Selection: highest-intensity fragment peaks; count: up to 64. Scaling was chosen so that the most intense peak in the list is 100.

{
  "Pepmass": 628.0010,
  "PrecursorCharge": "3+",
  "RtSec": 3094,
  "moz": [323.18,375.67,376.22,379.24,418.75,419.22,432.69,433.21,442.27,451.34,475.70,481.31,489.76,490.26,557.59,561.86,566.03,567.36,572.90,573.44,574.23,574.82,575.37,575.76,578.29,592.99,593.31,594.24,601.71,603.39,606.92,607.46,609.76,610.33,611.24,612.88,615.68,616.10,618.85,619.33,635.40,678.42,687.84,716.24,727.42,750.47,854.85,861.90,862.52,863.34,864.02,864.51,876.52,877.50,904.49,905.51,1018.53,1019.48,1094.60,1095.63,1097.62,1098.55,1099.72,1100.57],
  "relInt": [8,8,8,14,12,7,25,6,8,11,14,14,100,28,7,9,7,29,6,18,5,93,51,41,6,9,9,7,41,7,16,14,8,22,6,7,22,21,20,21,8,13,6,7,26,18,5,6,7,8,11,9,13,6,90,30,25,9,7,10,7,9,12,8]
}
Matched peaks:
| m/z | ion |
|---|---|
| 432.69 | b5^2 |
| 442.27 | b1 |
| 481.31 | b2-H2O or y13^3 |
| 489.76 | b6^2 |
| 578.29 | y10^2 |
| 610.33 | b3-H2O |
| 611.24 | b3-H2O 13C |
| 678.42 | y6 |
| 687.84 | b10^2 |
| 727.42 | b4 |
| 864.51 | b5 |
| 904.49 | y8 |
| 905.51 | y8 13C |
| 1018.53 | y9 |
| 1019.48 | y9 13C |
Likeliest peptide: [TMTpro]-HGEVHNPEGILYGR
Chance of being right: 99%
Modified residues: a TMTpro tag on the N-terminus
Molecular formula: C77[13C]7H129N23[15N]2O24
Theoretical neutral mass: 1880.9818 Da
Intensity explained: 35%
Bond coverage: 6 of 13
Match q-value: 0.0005
Protein match: Histidine phosphatase family protein (KY5_4587, A0A291QDS7)
Measured neutral mass: 1880.981 Da

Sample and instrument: The sample is from Streptomyces formicae. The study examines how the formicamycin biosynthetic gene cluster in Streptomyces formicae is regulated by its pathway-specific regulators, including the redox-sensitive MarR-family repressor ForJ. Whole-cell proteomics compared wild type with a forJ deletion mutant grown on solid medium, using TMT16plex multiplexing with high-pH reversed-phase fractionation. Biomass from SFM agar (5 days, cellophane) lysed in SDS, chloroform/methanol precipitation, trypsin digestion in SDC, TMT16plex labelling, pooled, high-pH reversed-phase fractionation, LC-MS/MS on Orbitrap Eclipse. Sample conditions: material: whole-cell biomass; medium: SFM agar; time: 5 days growth. enzyme=trypsin. Fragmentation: CID; instrument: Orbitrap Eclipse. MS2 resolution: low (0.5 m/z tolerance).